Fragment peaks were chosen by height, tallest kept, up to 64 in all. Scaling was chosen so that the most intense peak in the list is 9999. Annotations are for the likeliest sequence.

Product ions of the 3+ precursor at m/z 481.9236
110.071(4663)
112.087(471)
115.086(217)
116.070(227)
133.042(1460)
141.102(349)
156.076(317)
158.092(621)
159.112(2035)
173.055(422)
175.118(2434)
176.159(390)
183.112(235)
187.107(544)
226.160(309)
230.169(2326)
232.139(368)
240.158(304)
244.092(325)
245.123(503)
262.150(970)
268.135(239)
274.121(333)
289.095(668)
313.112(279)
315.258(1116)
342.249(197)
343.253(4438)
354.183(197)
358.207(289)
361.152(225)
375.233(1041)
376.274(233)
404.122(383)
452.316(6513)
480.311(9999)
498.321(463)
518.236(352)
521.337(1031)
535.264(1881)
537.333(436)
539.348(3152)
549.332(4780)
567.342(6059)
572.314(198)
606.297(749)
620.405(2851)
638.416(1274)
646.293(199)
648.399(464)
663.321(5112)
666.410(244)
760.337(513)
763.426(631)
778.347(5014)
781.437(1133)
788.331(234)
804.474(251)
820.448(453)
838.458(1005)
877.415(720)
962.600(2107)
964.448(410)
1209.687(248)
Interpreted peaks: imm. H at 110.071, imm. R-NH3 at 112.087, imm. C(cam) at 133.042, y1-NH3 at 158.092, SV-CO internal at 159.112, N[Deamidated]G internal at 173.055, y1 at 175.118, SV internal at 187.107, tag ion at 230.169, N[Deamidated]GA internal at 244.092, y2-NH3 at 245.123, y2 at 262.150, y4^2 at 268.135, C[Carbamidomethyl]L internal at 274.121, GAC[Carbamidomethyl] internal at 289.095, a1 at 315.258, b1 at 343.253, y3-NH3 at 358.207, C[Carbamidomethyl]LS internal at 361.152, y3 at 375.233, N[Deamidated]GAC[Carbamidomethyl] internal at 404.122, a2 at 452.316, b2 at 480.311, y4-NH3 at 518.236, y4 at 535.264, a3 at 539.348, b3-H2O at 549.332, b3 at 567.342, y5 at 606.297, a4 at 638.416, y6-NH3 at 646.293, b4-H2O at 648.399, y6 at 663.321, b4 at 666.410, y7-H2O at 760.337, b5-H2O at 763.426, y7 at 778.347, b5 at 781.437, b6-H2O at 820.448, b6 at 838.458, y8 at 877.415, y9 at 964.448
Candidate sequences:
#1 [TMT6plex]-LHSVN[Deamidated]GAC[Carbamidomethyl]LSR (prob. 99%)
Modified residues: a TMT 6/10/11-plex tag on the N-terminus, deamidation on N5 and carbamidomethylation on C8
Elemental formula: C57[13C]4H103N18[15N]O19S
Monoisotopic mass: 1442.7503 Da
Precursor mass error: -0.9 ppm
Cleavages seen: 10 of 10
Protein: FAS1 domain-containing protein (NEMVEDRAFT_v1g238669, A7RJ38)
Location: 490-500
Taxon: Nematostella vectensis
Precursor neutral mass: 1442.749 Da
Order taken from the database: none

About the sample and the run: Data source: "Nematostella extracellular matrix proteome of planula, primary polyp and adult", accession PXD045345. Biological source: Nematostella vectensis. Conditions of this sample: material: decellularized mesoglea (extracellular matrix). The digestion used trypsin. Measured on Q Exactive.